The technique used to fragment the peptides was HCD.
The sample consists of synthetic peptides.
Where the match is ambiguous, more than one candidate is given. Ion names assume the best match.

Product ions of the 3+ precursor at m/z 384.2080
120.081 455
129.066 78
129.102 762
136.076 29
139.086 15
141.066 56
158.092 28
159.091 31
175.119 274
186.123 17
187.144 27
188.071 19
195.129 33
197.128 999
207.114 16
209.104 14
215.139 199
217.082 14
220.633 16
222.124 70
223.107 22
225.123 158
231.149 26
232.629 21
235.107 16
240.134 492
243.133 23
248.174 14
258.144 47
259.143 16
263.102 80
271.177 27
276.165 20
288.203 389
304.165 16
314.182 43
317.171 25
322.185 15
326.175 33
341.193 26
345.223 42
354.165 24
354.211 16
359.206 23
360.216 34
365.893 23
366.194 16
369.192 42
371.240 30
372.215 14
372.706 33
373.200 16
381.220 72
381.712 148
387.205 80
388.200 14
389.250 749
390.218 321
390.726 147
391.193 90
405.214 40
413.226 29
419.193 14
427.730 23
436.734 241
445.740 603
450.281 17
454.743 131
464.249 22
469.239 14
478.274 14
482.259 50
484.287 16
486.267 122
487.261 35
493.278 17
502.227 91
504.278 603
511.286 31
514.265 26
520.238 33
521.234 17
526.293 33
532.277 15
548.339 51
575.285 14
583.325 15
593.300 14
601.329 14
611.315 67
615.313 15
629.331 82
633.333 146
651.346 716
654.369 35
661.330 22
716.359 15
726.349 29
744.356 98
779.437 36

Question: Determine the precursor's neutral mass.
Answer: Subtract 1.00728 from the m/z and multiply the result by 3: 1149.602 Da.

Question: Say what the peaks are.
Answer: y(3) at 389.250, y(5) at 651.346, y(7)-H2O²⁺ at 445.740, y(4) at 504.278, EK-H2O internal at 240.134, imm(F) at 120.081, y(2) at 288.203, y(6)²⁺ at 390.218, y(1) at 175.119, a(2) at 215.139, b(2)-H2O at 225.123, y(6)-NH3²⁺ at 381.712, y(5)-H2O at 633.333, y(7)²⁺ at 454.743, y(4)-H2O at 486.267, b(6)-H2O at 744.356, b(5)-H2O at 629.331, FD internal at 263.102, EKF-H2O internal at 387.205, y(6)-H2O²⁺ at 381.220, b(4)-H2O at 482.259, EK internal at 258.144, EKF internal at 405.214, y(6) at 779.437, y(3)²⁺ at 195.129, y(5)²⁺ at 326.175, EKFD internal at 520.238, y(8)²⁺ at 511.286, y(3)-H2O at 371.240, y(1)-NH3 at 158.092, y(2)-NH3 at 271.177, y(8)³⁺ at 341.193, y(5)-H2O²⁺ at 317.171, b(3)-H2O at 354.165, b(2) at 243.133, y(3)-H2O²⁺ at 186.123, FD-CO internal at 235.107, DT internal at 217.082

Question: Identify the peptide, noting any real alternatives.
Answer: ELEKFDTLR
Probability: 99%
Other possibilities: none in contention